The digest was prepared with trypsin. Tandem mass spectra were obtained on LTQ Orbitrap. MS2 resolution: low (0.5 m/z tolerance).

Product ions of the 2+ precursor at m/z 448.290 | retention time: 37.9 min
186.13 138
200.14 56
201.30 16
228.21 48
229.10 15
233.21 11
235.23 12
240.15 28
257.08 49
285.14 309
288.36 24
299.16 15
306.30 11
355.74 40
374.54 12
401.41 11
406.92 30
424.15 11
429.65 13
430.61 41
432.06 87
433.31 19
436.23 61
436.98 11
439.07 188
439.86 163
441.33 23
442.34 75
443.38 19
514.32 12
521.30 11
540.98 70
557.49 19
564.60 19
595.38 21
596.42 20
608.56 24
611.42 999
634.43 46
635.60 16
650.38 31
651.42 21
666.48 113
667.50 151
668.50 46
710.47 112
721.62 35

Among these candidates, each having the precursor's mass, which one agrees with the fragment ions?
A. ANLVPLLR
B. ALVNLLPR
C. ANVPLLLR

C.

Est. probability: 99%
Annotation:
m/z 186.13: b2
m/z 257.08: a3
m/z 285.14: b3
m/z 288.36: y2
m/z 355.74: y6^2+
m/z 439.07: prec-H2O^2+
m/z 608.56: b6
m/z 611.42: y5
m/z 710.47: y6
m/z 721.62: b7